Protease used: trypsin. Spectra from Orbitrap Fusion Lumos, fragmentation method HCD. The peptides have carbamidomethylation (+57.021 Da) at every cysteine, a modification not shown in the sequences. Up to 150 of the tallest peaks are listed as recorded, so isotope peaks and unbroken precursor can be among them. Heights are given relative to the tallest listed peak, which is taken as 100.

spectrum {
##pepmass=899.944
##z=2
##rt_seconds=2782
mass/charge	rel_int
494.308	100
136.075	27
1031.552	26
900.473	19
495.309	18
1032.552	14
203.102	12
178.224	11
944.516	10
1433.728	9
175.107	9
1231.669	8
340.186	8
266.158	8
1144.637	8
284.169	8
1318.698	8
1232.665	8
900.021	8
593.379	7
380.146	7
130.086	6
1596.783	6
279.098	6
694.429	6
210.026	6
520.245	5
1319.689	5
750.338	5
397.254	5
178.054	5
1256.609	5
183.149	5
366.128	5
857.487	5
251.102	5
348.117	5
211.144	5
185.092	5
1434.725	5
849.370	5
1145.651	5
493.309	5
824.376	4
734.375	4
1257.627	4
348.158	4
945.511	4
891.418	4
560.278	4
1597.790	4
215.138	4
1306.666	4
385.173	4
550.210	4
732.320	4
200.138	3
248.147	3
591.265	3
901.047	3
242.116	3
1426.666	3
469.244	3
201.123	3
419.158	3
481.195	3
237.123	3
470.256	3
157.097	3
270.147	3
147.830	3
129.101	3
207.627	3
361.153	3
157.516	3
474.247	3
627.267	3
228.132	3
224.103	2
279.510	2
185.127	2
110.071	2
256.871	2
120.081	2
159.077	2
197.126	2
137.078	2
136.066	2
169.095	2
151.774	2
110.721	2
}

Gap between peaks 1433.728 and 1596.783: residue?
Observed 163.055, residue mass 163.063, matched to tyrosine (Y).

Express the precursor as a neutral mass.
The calculation (m/z − 1.00728) × 2 returns 1797.873 Da.

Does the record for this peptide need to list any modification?
Yes, the peptide carries a heavy SILAC label on K16.

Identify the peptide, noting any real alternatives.
TTYDSSLSSYTVPLEK(+8) (very high, 99%)

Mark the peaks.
[(136.075, "immonium Y"), (137.078, "immonium Y iso1"), (175.107, "a(2)"), (183.149, "int(PL-CO)"), (185.092, "b(2)-H2O"), (201.123, "int(SL)"), (203.102, "b(2)"), (211.144, "int(PL)"), (251.102, "int(SY)"), (266.158, "y(2)-H2O"), (279.098, "int(YD)"), (284.169, "y(2)"), (340.186, "int(PLE)"), (348.117, "int(YDS-H2O)"), (348.158, "b(3)-H2O"), (366.128, "int(YDS)"), (380.146, "int(TYD)"), (397.254, "y(3)"), (481.195, "b(4)"), (494.308, "y(4)"), (495.309, "y(4) iso1"), (550.210, "b(5)-H2O"), (593.379, "y(5)"), (694.429, "y(6)"), (750.338, "b(7)-H2O"), (857.487, "y(7)"), (944.516, "y(8)"), (945.511, "y(8) iso1"), (1031.552, "y(9)"), (1032.552, "y(9) iso1"), (1144.637, "y(10)"), (1231.669, "y(11)"), (1232.665, "y(11) iso1"), (1318.698, "y(12)"), (1433.728, "y(13)"), (1434.725, "y(13) iso1"), (1596.783, "y(14)"), (1597.790, "y(14) iso1")]